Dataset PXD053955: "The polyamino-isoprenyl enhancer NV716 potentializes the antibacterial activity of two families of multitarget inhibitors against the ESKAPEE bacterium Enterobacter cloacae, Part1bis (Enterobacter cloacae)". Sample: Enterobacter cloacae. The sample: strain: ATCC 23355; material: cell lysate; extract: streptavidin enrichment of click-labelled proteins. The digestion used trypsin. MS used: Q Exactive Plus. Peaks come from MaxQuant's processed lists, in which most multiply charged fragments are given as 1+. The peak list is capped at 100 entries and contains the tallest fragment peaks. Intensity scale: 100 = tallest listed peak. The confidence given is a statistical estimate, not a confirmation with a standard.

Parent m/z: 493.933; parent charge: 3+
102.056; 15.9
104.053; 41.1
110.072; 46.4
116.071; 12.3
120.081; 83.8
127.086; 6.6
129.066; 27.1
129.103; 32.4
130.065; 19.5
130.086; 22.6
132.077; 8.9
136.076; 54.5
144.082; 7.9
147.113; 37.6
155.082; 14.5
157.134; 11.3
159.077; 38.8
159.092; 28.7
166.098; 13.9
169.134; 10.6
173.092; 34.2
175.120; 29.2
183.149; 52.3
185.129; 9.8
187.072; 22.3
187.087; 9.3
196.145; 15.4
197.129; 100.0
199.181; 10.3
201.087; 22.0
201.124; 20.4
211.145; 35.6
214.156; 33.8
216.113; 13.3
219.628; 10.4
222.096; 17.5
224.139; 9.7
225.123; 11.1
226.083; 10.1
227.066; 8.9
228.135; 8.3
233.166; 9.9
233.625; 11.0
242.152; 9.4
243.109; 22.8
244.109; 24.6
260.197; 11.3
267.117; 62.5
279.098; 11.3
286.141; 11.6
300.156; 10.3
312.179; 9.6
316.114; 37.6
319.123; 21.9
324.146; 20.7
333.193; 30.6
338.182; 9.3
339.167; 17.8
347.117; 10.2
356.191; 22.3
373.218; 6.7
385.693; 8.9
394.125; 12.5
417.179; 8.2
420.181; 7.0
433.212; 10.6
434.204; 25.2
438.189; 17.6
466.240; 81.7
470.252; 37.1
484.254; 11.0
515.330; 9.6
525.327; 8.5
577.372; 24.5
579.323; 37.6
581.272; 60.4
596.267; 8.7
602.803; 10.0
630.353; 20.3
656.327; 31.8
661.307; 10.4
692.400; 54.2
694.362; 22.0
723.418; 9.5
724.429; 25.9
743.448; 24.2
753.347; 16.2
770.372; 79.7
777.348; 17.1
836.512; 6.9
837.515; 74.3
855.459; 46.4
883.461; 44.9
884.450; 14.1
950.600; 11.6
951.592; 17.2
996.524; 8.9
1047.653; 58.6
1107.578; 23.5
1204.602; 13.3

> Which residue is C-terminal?
K, that is, lysine.

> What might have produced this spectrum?
QINQLLNWHWK - 0.99

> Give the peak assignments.
- 110.072: immonium H
- 129.103: y1-H2O+
- 130.086: y1-NH3+
- 147.113: y1+
- 159.092: immonium W
- 214.156: a2+
- 224.139: b2-H2O+
- 225.123: b2-NH3+
- 242.152: b2+
- 333.193: y2+
- 338.182: b3-H2O+
- 339.167: b3-NH3+
- 356.191: b3+
- 385.693: y5++
- 438.189: int. NWH
- 466.240: b4-H2O+
- 470.252: y3+
- 484.254: b4+
- 579.323: b5-H2O+
- 656.327: y4+
- 692.400: b6-H2O+
- 753.347: y5-NH3+
- 770.372: y5+
- 883.461: y6+
- 996.524: y7+
- 1107.578: y8-NH3+

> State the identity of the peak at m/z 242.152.
m/z 242.152 is labelled b2+, which refers to the first 2 residues (QI), charge 1+.

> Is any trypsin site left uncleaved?
No, none.